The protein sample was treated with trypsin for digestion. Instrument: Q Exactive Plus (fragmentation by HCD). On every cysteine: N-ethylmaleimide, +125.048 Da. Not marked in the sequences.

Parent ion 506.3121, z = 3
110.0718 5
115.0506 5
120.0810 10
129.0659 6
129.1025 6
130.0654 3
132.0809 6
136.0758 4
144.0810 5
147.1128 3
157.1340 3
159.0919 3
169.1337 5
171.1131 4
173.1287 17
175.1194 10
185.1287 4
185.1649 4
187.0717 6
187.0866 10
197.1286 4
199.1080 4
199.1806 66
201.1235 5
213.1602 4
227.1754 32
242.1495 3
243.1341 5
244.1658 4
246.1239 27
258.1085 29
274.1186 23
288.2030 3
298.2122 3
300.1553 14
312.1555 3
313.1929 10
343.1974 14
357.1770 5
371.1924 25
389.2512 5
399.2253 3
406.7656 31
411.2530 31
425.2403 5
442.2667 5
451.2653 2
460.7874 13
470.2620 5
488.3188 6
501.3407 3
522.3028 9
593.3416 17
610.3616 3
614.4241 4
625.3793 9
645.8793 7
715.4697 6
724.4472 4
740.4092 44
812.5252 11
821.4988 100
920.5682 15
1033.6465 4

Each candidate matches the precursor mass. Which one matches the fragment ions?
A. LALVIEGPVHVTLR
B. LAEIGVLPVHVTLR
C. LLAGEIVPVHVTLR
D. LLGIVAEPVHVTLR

C: LLAGEIVPVHVTLR.

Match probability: 99%
Annotation: 821.4988 [y7], 199.1806 [a2], 227.1754 [b2], 411.2530 [y7++], 258.1085 [int AGE], 371.1924 [int LAGE], 920.5682 [y8], 300.1553 [int GEI], 460.7874 [y8++], 175.1194 [y1], 313.1929 [y5++], 625.3793 [y5], 645.8793 [y12++], 187.0717 [int GE], 129.0659 [int AG], 488.3188 [y4], 389.2512 [y3], 169.1337 [int VP-CO], 243.1341 [int EI], 110.0718 [H immonium], 185.1649 [int IV-CO], 724.4472 [y6], 197.1286 [int VP], 213.1602 [int IV], 1033.6465 [y9], 185.1287 [int LA], 610.3616 [y11++], 157.1340 [int LA-CO], 288.2030 [y2], 298.2122 [b3], 242.1495 [int LAG], 451.2653 [int HVTL]
Probable co-eluting peptide: SLPTLLQLK/2 at m/z 506.82, with 147.1128 [y1], 201.1235 [b2], 399.2253 [b4], 501.3407 [y4], 614.4241 [y5], 715.4697 [y6], 812.5252 [y7]